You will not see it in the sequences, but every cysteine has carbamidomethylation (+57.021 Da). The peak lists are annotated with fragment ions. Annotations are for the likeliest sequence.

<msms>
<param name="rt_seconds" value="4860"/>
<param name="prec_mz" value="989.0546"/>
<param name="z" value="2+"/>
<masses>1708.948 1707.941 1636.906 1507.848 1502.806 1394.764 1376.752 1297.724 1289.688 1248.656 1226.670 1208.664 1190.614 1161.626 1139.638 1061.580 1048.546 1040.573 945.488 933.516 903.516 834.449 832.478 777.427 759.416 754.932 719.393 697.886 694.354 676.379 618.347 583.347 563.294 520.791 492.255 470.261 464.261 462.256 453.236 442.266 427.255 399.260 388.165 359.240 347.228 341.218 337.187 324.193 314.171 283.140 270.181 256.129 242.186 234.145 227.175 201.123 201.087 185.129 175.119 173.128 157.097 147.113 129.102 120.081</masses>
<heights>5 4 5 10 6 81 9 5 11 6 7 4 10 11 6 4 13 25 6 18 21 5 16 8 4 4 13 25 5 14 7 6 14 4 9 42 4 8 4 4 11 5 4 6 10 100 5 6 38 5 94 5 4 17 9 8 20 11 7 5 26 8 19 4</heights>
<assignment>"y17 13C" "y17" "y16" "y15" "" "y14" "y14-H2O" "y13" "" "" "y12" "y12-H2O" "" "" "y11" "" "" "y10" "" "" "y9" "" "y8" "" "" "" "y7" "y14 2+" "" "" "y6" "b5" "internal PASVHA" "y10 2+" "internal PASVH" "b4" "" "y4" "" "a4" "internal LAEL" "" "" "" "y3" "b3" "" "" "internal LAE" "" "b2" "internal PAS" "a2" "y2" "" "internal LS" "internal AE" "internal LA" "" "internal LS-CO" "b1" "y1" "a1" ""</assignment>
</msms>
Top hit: [+43.0058]-LLAELPASVHALTGVDLSK, 99%
Chemical formula: C88H149N23O28; Theoretical neutral mass: 1976.0942 Da; Precursor error: +0.2 ppm; Matched intensity: 79%; Bonds covered: 17 of 18; From protein: Flotillin-2 (FLOT2, Q14254); Location: 398-416; Species: Homo sapiens; Precursor neutral mass: 1976.095 Da

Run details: Derived from Homo sapiens. Sample conditions: clinical group: histologically normal; time: adult; material: monocytes; extract: basic reversed-phase peptide fractionation; method: basic reversed-phase fractionation, LTQ Orbitrap Elite; fraction: 05. The protein sample was treated with trypsin for digestion. Spectra were acquired by HCD fragmentation.